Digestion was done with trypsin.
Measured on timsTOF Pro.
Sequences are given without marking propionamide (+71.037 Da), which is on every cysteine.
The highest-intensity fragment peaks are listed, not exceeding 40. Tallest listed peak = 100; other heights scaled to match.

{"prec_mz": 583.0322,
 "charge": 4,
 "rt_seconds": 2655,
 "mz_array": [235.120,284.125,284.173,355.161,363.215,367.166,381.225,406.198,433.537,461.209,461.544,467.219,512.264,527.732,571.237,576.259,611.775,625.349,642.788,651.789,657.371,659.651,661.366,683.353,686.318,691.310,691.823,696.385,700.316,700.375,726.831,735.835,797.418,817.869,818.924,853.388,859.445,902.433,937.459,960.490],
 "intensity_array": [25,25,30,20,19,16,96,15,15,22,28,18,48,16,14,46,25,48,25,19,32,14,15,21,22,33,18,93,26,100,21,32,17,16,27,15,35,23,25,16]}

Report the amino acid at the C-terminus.
Lysine, i.e. K.

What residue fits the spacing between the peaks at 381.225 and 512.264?
The gap equals 131.039 and corresponds to methionine (M), which has a residue mass of 131.040.

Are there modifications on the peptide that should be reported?
No modification to report.

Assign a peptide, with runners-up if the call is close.
- APDATADTGRHEFTYALMPHK - 99%

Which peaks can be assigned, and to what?
internal-PH 235.120
b3 284.125
y2 284.173
b4 355.161
y3-H2O 363.215
y3 381.225
y4 512.264
internal-PDATAD 571.237
b12++ 611.775
y5 625.349
y6 696.385
b14-H2O++ 726.831
b14++ 735.835
y7 859.445
y16++ 937.459
y8 960.490